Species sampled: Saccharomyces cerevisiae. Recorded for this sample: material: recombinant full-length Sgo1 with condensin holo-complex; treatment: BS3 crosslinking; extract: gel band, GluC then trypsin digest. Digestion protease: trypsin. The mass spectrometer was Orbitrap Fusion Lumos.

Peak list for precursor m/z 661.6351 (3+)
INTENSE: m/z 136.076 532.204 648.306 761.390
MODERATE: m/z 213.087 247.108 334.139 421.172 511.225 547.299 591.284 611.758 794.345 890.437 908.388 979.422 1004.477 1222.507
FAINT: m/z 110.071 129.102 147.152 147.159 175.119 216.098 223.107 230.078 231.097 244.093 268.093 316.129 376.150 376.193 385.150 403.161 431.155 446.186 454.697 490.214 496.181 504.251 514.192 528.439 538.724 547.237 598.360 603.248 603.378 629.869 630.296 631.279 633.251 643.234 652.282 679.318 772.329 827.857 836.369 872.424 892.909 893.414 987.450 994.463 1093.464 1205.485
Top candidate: ATSHNPADNANELGSQSNR
ID confidence: very strong, 99%
Modifications: none
Formula: C77H123N29O33
Calculated monoisotopic mass: 1981.8838 Da
Backbone bonds with an ion: 12 of 18
Protein: Myb-like DNA-binding protein BAS1 (BAS1, P22035)
Residues: 535-553
Organism: Saccharomyces cerevisiae
Stretches of unproven order: A1-N5, P6-A7, S17-N18
Labelled peaks:
imm H 110.071
y1 175.119
SQ internal 216.098
DN internal 230.078
NE internal 244.093
y3 376.193
b9-NH3++ 446.186
b9++ 454.697
b10++ 490.214
y4 504.251
b5 511.225
b11-NH3++ 538.724
b11++ 547.237
y5 591.284
b12-NH3++ 603.248
b12++ 611.758
y6-H2O 630.296
y6-NH3 631.279
y6 648.306
b7 679.318
y7 761.390
b8 794.345
y8-H2O 872.424
y8 890.437
b9 908.388
b10 979.422
y9-NH3 987.450
y9 1004.477
b11 1093.464
b12-NH3 1205.485
b12 1222.507